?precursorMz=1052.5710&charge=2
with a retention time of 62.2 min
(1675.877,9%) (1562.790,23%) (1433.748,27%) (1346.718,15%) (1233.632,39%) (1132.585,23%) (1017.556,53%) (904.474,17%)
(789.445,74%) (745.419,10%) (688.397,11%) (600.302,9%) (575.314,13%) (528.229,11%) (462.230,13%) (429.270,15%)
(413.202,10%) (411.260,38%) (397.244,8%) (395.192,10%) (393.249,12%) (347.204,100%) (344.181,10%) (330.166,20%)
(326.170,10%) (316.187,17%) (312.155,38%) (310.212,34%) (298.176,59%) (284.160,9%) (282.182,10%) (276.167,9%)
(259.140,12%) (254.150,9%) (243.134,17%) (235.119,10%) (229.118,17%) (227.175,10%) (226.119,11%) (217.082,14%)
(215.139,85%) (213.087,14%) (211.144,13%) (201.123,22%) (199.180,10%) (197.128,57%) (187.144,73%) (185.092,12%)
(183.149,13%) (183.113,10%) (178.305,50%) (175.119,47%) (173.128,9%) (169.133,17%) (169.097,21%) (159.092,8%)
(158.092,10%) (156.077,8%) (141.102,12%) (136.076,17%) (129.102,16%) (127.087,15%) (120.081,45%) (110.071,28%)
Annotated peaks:
y1-NH3	158.092
internal SL-CO	173.128
y1	175.119
internal SL-H2O	183.113
a2	187.144
b2-H2O	197.128
internal II-CO	199.180
internal SL	201.123
b2	215.139
internal ES	217.082
internal II	227.175
internal DI	229.118
internal IE	243.134
y2-NH3	259.140
y2	276.167
internal TLT-H2O	298.176
b3-H2O	310.212
internal IES-H2O	312.155
internal TLT	316.187
internal TIE-H2O	326.170
internal IES	330.166
internal TIE	344.181
y3	347.204
b4-H2O	411.260
b4	429.270
y4	462.230
y5	575.314
y6	688.397
y7	789.445
y8	904.474
y9	1017.556
y10	1132.585
y11	1233.632
y12	1346.718
y13	1433.748
y14	1562.790
y15	1675.877
What it could be:
1. ITLTIESLTDIDTIIDATR	99%
Elemental formula: C91H158N22O34
Monoisotopic mass: 2103.1311 Da
Backbone bonds with an ion: 16 of 18
Observed mass: 2103.127 Da

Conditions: Origin (species): Scylla paramamosain. Digestion was done with trypsin. Data were collected with HCD fragmentation on Orbitrap Fusion Lumos.